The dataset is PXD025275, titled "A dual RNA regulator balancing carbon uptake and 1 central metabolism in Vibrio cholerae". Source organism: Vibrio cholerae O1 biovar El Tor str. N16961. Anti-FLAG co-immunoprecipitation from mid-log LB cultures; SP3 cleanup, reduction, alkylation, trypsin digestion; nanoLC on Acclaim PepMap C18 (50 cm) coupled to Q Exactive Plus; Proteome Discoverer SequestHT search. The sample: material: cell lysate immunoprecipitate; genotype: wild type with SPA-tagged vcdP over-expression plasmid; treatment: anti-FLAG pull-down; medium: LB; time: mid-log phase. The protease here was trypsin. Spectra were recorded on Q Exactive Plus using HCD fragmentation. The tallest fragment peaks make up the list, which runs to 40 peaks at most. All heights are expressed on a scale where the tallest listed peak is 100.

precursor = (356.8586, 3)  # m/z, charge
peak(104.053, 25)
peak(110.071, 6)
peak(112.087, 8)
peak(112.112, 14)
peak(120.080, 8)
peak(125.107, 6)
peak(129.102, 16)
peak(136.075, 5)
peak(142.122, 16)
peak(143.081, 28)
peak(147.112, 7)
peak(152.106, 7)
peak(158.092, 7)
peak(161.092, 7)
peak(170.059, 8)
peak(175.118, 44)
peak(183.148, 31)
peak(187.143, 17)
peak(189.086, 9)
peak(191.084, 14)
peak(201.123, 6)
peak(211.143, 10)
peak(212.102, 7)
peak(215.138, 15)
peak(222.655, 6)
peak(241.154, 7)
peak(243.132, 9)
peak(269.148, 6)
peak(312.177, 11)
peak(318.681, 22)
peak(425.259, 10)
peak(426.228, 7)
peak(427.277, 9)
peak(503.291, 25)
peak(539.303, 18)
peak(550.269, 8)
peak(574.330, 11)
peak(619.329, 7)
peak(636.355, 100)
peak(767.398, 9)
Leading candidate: LTSMPNLHR
Reliability: 0.99
Elemental formula: C45H77N15O13S; Mass error: -0.6 ppm; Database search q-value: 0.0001; Source protein: Chemotaxis protein CheV (VC_2202, Q9KQ05); Location: 49-57; Taxon: Vibrio cholerae; Precursor neutral mass: 1067.554 Da; Order not fixed by the main ion series: L1-T2
Marked peaks: 104.053 [Imm-M], 110.071 [Imm-H], 112.087 [Imm-R-NH3], 158.092 [y1-NH3], 161.092 [internal-TS-CO], 175.118 [y1], 187.143 [a2], 189.086 [internal-TS], 212.102 [internal-PN], 215.138 [b2], 312.177 [y2], 318.681 [y5(2+)], 425.259 [y3], 539.303 [y4], 619.329 [y5-NH3], 636.355 [y5], 767.398 [y6]